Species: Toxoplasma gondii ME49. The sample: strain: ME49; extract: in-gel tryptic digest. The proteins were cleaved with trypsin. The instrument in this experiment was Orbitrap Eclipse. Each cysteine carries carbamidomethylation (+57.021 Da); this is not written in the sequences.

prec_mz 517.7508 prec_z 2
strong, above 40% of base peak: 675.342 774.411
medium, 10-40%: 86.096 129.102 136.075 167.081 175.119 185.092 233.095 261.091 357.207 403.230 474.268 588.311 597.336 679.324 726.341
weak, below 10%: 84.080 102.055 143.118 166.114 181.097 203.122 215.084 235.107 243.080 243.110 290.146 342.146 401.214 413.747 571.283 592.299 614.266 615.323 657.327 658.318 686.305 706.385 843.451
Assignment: EMVSNALDR (confidence 0.99)
Monoisotopic mass: 1033.4862 Da | Intensity explained: 63% | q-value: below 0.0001 | Source protein: MA3 domain-containing protein (TGME49_286750, A0A125YUI4) | Observed mass: 1033.487 Da | Order not shown by the fragments: E1-M2
Peak labels: 675.342 = y6 | 774.411 = y7 | 233.095 = a2 | 175.119 = y1 | 588.311 = y5 | 86.096 = Imm-L/I | 261.091 = b2 | 474.268 = y4 | 403.230 = y3 | 658.318 = y6-NH3 | 290.146 = y2 | 614.266 = b6-H2O | 571.283 = y5-NH3 | 342.146 = b3-H2O | 102.055 = a1 | 243.080 = b2-H2O | 657.327 = y6-H2O